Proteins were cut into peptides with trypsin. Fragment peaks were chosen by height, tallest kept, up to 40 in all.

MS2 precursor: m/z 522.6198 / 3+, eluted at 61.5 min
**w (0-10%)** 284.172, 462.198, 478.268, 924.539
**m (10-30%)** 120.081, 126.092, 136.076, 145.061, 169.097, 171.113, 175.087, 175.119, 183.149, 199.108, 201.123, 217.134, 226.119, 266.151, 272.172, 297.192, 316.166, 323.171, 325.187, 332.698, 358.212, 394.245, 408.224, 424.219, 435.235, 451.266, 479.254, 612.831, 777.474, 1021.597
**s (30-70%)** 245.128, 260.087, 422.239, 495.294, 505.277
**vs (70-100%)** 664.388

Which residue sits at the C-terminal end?
Arginine [R].

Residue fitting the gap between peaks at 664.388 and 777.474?
The difference is 113.086, which corresponds to leucine or isoleucine (L/I), residue mass 113.084.

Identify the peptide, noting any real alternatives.
SGDLTAPFIPHGVVR, probability 0.99

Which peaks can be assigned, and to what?
120.08 (Imm-F), 145.06 (b2), 175.12 (y1), 260.09 (b3), 284.17 (y5(2+)), 316.17 (internal APF), 332.70 (y6(2+)), 358.21 (internal PFI), 664.39 (y6), 777.47 (y7), 924.54 (y8), 1021.60 (y9)

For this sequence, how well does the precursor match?
From the calculated m/z, 522.6193, an error of +0.9 ppm follows.

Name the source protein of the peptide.
Uncharacterized protein (PTSG_11353, F2UT58, Salpingoeca rosetta), residues 99 to 113.

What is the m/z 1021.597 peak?
The ion observed at m/z 1021.597 is y9. It represents the last 9 residues (PFIPHGVVR), charge 1+.

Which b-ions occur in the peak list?
b2 and b3.